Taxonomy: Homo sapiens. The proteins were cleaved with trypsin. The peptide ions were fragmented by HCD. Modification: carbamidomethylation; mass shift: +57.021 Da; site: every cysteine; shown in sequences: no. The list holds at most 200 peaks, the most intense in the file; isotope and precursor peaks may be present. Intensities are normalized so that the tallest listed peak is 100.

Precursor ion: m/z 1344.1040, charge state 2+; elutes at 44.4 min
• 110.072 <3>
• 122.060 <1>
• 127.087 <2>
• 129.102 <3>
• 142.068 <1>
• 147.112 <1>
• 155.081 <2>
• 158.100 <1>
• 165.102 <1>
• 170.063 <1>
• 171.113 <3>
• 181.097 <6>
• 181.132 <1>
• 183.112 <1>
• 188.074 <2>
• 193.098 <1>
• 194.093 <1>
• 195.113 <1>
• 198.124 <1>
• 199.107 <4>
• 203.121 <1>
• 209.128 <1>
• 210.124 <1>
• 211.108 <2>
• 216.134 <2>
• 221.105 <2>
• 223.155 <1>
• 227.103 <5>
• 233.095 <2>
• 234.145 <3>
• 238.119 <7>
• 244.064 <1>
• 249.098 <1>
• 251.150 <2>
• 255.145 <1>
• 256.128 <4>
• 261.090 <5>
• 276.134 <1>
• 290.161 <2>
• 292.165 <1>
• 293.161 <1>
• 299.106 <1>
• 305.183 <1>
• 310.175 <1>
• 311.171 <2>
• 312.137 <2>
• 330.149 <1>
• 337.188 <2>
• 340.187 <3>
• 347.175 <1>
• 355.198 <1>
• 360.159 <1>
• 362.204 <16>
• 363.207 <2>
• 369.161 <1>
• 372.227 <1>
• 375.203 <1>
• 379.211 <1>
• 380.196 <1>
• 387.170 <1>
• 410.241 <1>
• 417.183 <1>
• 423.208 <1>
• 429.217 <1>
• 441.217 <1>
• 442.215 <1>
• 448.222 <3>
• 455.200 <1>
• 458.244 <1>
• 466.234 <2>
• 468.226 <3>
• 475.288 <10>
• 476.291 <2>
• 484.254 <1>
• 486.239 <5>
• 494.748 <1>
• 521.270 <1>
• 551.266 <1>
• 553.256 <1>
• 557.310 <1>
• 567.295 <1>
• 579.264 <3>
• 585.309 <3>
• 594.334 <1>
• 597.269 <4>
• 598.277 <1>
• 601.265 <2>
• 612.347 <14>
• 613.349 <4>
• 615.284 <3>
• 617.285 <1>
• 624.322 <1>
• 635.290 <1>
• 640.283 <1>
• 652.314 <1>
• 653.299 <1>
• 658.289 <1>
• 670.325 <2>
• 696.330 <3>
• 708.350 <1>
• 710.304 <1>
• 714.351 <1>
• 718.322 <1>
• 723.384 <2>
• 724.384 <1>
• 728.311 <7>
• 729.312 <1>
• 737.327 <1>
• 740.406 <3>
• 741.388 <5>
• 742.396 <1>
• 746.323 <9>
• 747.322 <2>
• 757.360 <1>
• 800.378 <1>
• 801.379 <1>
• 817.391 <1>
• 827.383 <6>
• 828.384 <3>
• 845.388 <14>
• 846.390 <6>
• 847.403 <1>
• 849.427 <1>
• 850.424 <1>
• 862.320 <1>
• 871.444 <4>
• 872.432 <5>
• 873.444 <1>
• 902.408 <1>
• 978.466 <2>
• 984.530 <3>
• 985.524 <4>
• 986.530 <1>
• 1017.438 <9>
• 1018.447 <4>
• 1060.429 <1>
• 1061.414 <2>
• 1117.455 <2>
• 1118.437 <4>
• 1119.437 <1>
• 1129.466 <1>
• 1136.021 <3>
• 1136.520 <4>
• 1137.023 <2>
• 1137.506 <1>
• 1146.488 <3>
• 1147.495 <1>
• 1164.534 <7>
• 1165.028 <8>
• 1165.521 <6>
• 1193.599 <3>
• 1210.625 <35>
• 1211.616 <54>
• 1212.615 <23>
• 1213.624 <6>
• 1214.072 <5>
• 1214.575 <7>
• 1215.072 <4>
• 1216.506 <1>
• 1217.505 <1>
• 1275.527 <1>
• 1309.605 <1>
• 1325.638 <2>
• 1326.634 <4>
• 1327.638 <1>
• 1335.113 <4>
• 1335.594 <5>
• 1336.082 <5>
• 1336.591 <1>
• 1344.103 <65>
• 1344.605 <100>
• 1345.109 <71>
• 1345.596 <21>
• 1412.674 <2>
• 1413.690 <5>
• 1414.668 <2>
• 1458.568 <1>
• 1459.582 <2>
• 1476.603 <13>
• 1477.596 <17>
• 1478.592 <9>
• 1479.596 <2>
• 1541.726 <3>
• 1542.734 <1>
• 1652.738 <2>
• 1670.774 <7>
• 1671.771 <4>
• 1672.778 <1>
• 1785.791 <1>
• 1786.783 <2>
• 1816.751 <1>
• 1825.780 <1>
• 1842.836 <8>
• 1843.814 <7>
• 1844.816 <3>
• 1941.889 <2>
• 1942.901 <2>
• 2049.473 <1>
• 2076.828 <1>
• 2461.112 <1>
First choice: MEVGPTMVGDEQ[Deamidated]SDPELMQHLGASK, probability 65% or MEVGPTMVGDEQSDPELMQ[Deamidated]HLGASK, probability 35%
The peaks do not settle the modification site.
From protein: GTP cyclohydrolase 1 feedback regulatory protein (GCHFR, P30047)
Measured neutral mass: 2686.193 Da
Ion assignments, taking the likeliest candidate: y1 (147.11), y2 (234.15), y3 (305.18), y4 (362.20), y5 (475.29), y6 (612.35), y7 (740.41), y8 (871.44), y9 (984.53), y11 (1210.63), y12 (1325.64), y13 (1412.67), y14 (1541.73), y15 (1670.77), y16 (1785.79), y17 (1842.84), y18 (1941.89), y21++ (1136.02), y22++ (1164.53), y23++ (1214.07), b2 (261.09), b3 (360.16), b4 (417.18), b6 (615.28), b7 (746.32), b8 (845.39), b9 (902.41), b10 (1017.44), b11 (1146.49), b12 (1275.53), b14 (1477.60), b17 (1816.75), y1-H2O (129.10), y2-H2O (216.13), y6-H2O (594.33), y7-NH3 (723.38), y11-NH3 (1193.60), y15-H2O (1652.74), y17-NH3 (1825.78), b6-H2O (597.27), b7-H2O (728.31), b8-H2O (827.38), b14-H2O (1459.58), a2 (233.10), a7 (718.32), a8 (817.39), parent-H2O++ (1335.11), parent-NH3++ (1335.59), parent++ (1344.10), GP-CO internal (127.09), GP internal (155.08), LG internal (171.11), PT-H2O internal (181.10), PT internal (199.11), HL-CO internal (223.16), PE internal (227.10), GPT-H2O internal (238.12), HL internal (251.15), GPT internal (256.13), PTM-H2O internal (312.14), PTM internal (330.15), PEL internal (340.19), VGPT internal (355.20), QHL internal (379.21), GPTM internal (387.17), PTMV internal (429.22), PTMVG internal (486.24), PTMVGD internal (601.27), imm H (110.07), y4 13C (363.21), y5 13C (476.29), b6-H2O 13C (598.28), y6 13C (613.35), y7-NH3 13C (724.38), b7-H2O 13C (729.31), b7 13C (747.32), b8-H2O 13C (828.38), b8 13C (846.39), b10 13C (1018.45), y21++ 13C (1136.52), y21++ 13C2 (1137.02), b11 13C (1147.50), y22++ 13C (1165.03), y22++ 13C2 (1165.52), y23++ 13C (1214.58), y23++ 13C2 (1215.07), parent++ 13C (1344.61), parent++ 13C2 (1345.11), b14 13C (1478.59), b14 13C2 (1479.60), y14 13C (1542.73), y15 13C (1671.77), y15 13C2 (1672.78), y18 13C (1942.90)